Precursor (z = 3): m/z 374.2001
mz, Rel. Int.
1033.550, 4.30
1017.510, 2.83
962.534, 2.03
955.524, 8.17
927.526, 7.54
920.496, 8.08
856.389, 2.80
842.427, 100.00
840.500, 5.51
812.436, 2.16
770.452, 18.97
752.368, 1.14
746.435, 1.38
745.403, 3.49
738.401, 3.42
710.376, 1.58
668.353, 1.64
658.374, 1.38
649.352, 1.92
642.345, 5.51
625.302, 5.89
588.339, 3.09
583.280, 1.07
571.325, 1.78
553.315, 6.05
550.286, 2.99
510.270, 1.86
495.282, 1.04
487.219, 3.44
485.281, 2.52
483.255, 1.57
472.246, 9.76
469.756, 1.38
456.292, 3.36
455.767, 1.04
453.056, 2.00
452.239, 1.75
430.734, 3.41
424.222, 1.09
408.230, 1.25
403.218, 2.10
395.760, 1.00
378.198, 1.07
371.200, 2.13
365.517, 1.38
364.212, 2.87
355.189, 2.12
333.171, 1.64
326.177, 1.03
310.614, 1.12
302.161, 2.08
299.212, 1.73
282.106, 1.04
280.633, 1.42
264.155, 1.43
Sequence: SIRDVRDIF
Confidence: 0.90
Mods: none; Formula: C49H81N15O15; Calculated monoisotopic mass: 1119.6037 Da; Precursor error: -22.4 ppm; Matched intensity: 61%; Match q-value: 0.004; From protein: Rho GTPase-activating protein 28 (ARHGAP28, Q9P2N2); Species: Homo sapiens
Annotation: b7 (842.427), b4 (472.246), b8 (955.524), y7 (920.496), a8 (927.526), b5-H2O (553.315), y8 (1033.550), y4 (550.286), b6++ (364.212), internal-RDV (371.200), y5 (649.352), b5 (571.325), y7-NH3++ (452.239), b6-NH3 (710.376), b8-NH3++ (469.756)

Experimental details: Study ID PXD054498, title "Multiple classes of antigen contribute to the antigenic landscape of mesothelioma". Sampled organism(s): Homo sapiens. Recorded for this sample: material: pleural effusion cells; clinical group: epithelioid malignant pleural mesothelioma; extract: HLA class I peptides (W6/32 immunoprecipitation). No protease was added before measurement. Source instrument: Bruker Daltonics timsTOF series.